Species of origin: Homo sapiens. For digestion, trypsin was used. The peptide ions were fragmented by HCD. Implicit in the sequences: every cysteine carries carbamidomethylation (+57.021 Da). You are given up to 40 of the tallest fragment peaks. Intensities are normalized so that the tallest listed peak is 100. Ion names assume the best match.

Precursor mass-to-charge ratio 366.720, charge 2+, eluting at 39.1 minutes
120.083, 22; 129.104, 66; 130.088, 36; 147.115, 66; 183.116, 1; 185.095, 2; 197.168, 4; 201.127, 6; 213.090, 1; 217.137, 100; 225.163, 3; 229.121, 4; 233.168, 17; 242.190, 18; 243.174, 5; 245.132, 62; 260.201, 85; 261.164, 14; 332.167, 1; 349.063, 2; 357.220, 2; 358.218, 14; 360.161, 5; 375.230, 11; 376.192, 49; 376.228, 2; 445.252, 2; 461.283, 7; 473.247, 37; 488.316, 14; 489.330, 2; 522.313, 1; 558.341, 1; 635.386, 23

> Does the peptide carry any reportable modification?
No.

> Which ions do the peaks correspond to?
217.137: a2; 260.201: y2; 147.115: y1; 129.104: y1-H2O; 245.132: b2; 376.192: internal FLD; 473.247: b4; 130.088: y1-NH3; 635.386: y5; 120.083: Imm-F; 242.190: y2-H2O; 233.168: internal FL-CO; 261.164: internal FL; 488.316: y4; 358.218: b3; 375.230: y3; 201.127: internal LD-CO; 243.174: y2-NH3; 229.121: internal LD; 357.220: y3-H2O; 445.252: a4

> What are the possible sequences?
PFLDIK [95%]

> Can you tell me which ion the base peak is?
What appears at m/z 217.137 is a2, namely the first 2 residues (PF), charge 1+, minus CO.

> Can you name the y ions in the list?
y1, y2, y3, y4 and y5.

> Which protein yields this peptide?
Rho guanine nucleotide exchange factor 40 (ARHGEF40, Q8TER5), residues 1395 to 1400 (shared; other genes: 1).

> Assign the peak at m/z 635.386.
m/z 635.386: y5, the last 5 residues (FLDIK), charge 1+.